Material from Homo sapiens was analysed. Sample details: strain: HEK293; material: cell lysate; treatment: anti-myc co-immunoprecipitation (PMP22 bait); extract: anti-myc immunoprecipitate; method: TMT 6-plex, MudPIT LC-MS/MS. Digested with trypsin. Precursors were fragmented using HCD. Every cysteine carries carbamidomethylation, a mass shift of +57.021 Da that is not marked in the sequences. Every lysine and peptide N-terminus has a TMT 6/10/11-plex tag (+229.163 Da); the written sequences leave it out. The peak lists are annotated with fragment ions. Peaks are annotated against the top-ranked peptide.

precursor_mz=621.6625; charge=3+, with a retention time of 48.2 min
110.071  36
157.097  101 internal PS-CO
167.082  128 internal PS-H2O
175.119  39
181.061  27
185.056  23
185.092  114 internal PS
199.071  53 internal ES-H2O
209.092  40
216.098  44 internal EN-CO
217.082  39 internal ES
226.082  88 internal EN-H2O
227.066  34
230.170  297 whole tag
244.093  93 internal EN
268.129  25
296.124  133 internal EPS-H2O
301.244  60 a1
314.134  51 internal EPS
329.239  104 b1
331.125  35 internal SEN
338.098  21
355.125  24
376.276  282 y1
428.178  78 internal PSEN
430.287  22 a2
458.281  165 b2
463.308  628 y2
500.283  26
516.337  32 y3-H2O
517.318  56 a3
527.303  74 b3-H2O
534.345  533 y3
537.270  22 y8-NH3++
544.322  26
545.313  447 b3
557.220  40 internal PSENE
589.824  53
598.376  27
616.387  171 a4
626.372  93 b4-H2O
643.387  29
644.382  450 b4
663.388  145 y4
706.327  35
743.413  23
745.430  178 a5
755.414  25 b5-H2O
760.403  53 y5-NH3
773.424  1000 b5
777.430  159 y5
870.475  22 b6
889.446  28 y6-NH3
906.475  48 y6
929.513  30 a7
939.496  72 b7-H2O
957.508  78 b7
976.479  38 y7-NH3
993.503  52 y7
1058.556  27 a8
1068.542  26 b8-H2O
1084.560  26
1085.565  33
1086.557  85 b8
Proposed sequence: VESVEPSENEASK
P(correct): 99%
Monoisotopic mass: 1861.9675 Da
Cleavages seen: 12 of 12
From protein: Pinin (PNN, Q9H307)
Residues: 411-423